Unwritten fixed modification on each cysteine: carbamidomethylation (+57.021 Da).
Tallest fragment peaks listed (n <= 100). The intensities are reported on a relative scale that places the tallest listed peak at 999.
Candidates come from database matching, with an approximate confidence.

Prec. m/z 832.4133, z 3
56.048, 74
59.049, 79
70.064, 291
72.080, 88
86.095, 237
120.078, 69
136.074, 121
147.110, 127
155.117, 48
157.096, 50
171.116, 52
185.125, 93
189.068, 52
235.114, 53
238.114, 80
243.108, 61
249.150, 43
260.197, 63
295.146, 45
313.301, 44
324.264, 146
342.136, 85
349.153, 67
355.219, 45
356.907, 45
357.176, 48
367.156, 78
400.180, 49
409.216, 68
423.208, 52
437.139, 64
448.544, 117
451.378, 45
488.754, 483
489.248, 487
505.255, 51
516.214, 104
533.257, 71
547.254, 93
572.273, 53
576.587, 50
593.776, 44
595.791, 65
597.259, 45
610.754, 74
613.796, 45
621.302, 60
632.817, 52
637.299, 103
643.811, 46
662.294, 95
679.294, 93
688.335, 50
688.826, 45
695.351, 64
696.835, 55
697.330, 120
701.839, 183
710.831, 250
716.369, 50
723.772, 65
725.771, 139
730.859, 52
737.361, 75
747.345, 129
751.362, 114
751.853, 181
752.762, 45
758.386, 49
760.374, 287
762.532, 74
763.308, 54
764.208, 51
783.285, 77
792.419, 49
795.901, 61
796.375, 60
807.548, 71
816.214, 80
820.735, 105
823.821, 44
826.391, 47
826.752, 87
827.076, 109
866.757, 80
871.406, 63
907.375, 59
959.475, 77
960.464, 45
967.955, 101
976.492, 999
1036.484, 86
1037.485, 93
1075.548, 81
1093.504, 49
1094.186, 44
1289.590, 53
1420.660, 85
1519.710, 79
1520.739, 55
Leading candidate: FSLSHSVFMGPTEVPSQSSETIK
How sure: 99%
Other candidates: none
Error: +5.2 ppm
Bonds covered: 11 of 22
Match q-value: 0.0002
Source protein: Mitochondrial import receptor subunit TOM40-1-like protein (L484_021734, W9RWE4)
Location: 61-83
Peak assignments: y9 976.492; y9 2+ 488.754; immonium P 70.064; b14 2+ 760.374; b13 2+ 710.831; immonium L/I 86.095; b13-H2O 2+ 701.839; y1 147.110; b14-H2O 2+ 751.362; b12-H2O 2+ 637.299; b10 2+ 547.254; b9 iso1 1037.485; immonium V 72.080; b9 1036.484; b13 1420.660; y10 1075.548; b14 1519.710; y9-NH3 959.475; immonium F 120.078; b11 2+ 595.791; y2 260.197; y15 2+ 795.901; b5 572.273; int. MG 189.068; b10 1093.504; b7 758.386; int. PSQS 400.180; y7 792.419; prec-H2O 3+ 826.391

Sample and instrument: Taxonomy: Morus alba. Sample details: material: suspension culture cells; extract: total protein, phenol extraction, tryptic digest. Proteins were cut into peptides with trypsin. MS2 spectra: CID, acquired on 6550 iFunnel Q-TOF LC/MS.